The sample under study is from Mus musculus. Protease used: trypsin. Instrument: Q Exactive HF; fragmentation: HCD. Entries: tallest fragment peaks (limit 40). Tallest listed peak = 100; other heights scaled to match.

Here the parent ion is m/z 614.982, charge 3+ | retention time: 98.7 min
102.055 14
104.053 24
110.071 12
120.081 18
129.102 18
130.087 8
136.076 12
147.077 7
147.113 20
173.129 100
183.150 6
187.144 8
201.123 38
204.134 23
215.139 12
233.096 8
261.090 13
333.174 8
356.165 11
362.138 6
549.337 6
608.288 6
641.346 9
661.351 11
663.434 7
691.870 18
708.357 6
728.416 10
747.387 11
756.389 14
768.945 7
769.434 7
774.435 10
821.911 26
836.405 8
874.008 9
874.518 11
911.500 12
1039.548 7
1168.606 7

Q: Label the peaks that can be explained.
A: 147.11 -> y1, 204.13 -> y2, 333.17 -> y3, 661.35 -> y6, 774.44 -> y7, 911.50 -> y8, 1039.55 -> y9, 1168.61 -> y10, 641.35 -> y11++, 691.87 -> y12++, 756.39 -> y13++, 821.91 -> y14++, 201.12 -> b2, 129.10 -> y1-H2O, 130.09 -> y1-NH3, 747.39 -> y13-H2O++, 173.13 -> a2, 187.14 -> TL-CO internal, 215.14 -> TL internal, 233.10 -> ME-CO internal, 261.09 -> ME internal, 362.14 -> MET internal, 102.06 -> immonium E, 104.05 -> immonium M, 110.07 -> immonium H

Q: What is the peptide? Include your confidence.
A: SLMETLEQHLNTLEGK (99%)

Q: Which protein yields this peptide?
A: Clathrin coat assembly protein AP180 (Snap91, Q61548), residues 273 to 288.

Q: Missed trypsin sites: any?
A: No site was missed.

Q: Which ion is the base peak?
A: For m/z 173.129, the assignment is a2: the first 2 residues (SL), charge 1+, minus CO.

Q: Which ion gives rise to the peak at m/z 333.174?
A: The peak at m/z 333.174 belongs to y3, i.e. the last 3 residues (EGK), charge 1+.